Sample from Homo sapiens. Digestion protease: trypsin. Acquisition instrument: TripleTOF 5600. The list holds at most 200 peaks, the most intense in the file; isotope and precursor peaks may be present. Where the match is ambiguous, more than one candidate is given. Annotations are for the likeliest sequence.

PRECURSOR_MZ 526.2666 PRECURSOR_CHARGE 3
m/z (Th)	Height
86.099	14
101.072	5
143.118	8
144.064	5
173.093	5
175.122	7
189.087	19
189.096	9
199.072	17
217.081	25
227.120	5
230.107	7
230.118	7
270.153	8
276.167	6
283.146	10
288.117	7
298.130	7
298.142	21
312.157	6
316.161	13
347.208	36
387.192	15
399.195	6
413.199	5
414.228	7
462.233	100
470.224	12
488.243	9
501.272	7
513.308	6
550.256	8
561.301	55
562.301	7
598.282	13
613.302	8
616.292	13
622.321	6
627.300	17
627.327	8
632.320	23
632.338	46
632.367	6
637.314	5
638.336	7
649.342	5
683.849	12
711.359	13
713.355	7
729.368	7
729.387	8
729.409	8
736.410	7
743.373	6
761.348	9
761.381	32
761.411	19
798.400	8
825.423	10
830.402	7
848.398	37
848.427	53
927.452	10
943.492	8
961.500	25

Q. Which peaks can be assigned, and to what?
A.
* 86.099 = immonium L/I
* 101.072 = immonium Q
* 173.093 = internal AT
* 175.122 = y1
* 189.087 = a2
* 199.072 = b2-H2O
* 217.081 = b2
* 276.167 = y2
* 298.142 = b3-H2O
* 347.208 = y3
* 387.192 = b4
* 462.233 = y4
* 470.224 = b5-H2O
* 488.243 = b5
* 561.301 = y5
* 562.301 = y5 iso1
* 598.282 = b6-H2O
* 616.292 = b6
* 622.321 = y12-H2O^2
* 632.338 = y6
* 711.359 = b7-H2O
* 729.387 = b7
* 743.373 = y7-H2O
* 761.381 = y7
* 798.400 = b8-H2O
* 830.402 = y8-H2O
* 848.398 = y8
* 927.452 = b9-H2O
* 943.492 = y9-H2O
* 961.500 = y9

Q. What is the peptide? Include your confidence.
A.
- DTVATQLSEAVDATR (0.99)

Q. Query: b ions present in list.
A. b2, b4, b5, b6 and b7.

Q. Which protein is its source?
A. Perilipin-3 (PLIN3, O60664), residues 141 to 155.

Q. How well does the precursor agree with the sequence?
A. Taking 526.2653 as the calculated m/z, the error equals +2.5 ppm.

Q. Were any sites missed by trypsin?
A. Zero.